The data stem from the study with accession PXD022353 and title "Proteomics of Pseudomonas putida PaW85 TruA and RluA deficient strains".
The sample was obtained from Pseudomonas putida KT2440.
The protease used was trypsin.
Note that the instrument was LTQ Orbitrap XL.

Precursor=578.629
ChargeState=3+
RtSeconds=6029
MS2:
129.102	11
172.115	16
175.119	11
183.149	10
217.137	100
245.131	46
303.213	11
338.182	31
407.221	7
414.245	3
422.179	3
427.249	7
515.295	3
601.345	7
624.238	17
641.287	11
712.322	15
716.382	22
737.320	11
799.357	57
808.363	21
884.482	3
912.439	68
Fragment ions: 175.119: y1 +R, 422.179: y3 +SC[+57.0215], 624.238: y5 +SD, 737.320: y6 +L, 808.363: y7 +A, 716.382: b7, 407.221: b8++ +P
What it could be:
1. HVHATGIPLALSDSC[+57.0215]R - highly likely
Modifications: carbamidomethylation on C15
Elemental formula: C73H120N24O23S
Protein match: 2-ketogluconokinase (kguK, Q88HH9)
Probable co-eluting peptide: MIISASTDYR [z=2] - 245.131: b2, 338.182: y2, 641.287: y5, 712.322: y6, 799.357: y7, 912.439: y8